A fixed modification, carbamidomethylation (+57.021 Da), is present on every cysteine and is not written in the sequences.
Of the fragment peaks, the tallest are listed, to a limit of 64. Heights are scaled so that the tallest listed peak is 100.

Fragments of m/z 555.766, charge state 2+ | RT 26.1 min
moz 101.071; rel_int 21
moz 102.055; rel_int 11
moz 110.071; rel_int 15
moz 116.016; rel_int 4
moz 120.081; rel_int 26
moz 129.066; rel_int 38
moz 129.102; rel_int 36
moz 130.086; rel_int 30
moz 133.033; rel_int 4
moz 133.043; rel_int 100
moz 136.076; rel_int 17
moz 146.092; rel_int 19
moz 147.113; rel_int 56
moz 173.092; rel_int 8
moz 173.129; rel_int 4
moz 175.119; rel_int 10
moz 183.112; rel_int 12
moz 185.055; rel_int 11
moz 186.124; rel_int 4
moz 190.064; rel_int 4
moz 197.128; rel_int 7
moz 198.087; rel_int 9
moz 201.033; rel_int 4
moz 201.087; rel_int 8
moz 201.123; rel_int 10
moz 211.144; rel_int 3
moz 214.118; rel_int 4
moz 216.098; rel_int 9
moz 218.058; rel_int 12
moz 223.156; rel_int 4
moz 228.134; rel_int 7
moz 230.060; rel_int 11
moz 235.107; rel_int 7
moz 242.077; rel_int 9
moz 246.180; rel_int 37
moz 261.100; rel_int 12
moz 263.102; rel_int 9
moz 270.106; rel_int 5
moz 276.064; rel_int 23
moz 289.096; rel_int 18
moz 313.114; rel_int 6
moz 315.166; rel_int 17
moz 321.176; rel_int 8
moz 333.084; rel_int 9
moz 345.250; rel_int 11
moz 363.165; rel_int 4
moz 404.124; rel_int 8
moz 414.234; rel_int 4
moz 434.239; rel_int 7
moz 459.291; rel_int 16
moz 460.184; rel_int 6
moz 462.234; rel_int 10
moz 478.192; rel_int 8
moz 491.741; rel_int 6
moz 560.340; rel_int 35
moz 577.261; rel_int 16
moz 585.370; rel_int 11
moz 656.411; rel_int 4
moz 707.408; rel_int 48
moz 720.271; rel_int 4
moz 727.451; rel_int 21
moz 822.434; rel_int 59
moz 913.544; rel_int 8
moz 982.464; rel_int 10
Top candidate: AGCDFTNVVK
Confidence: high, 99%
Could also be: none close
Mods: only the fixed ones
Calculated monoisotopic mass: 1109.5175 Da
Share of listed intensity explained: 72%
Cleavages seen: 8 of 9
Protein match: 2-iminobutanoate/2-iminopropanoate deaminase (RIDA, P52758)
Taxon: Homo sapiens
Order taken from the database: A1-G2
Interpreted peaks: 101.071 [a(2)] | 120.081 [F immonium] | 129.066 [b(2)] | 129.102 [y(1)-H2O] | 130.086 [y(1)-NH3] | 133.043 [C(cam) immonium] | 147.113 [y(1)] | 186.124 [internal NV-CO] | 190.064 [internal GC-CO] | 198.087 [internal TN-H2O] | 214.118 [internal NV] | 216.098 [internal TN] | 218.058 [internal GC] | 235.107 [internal DF-CO] | 246.180 [y(2)] | 261.100 [a(3)] | 263.102 [internal DF] | 276.064 [internal CD] | 289.096 [b(3)] | 315.166 [internal TNV] | 333.084 [internal GCD] | 345.250 [y(3)] | 363.165 [internal FTN] | 404.124 [b(4)] | 414.234 [internal TNVV] | 459.291 [y(4)] | 462.234 [internal FTNV] | 478.192 [internal DFTN] | 491.741 [y(8)(2+)] | 560.340 [y(5)] | 707.408 [y(6)] | 822.434 [y(7)] | 982.464 [y(8)]

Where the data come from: The sample material stems from Homo sapiens. Sample conditions: run type: fraction series; strain: MHCC97H; material: cells; health: hepatocellular carcinoma; method: Q Exactive, data-dependent LC-MS/MS. Peptides were fragmented with HCD.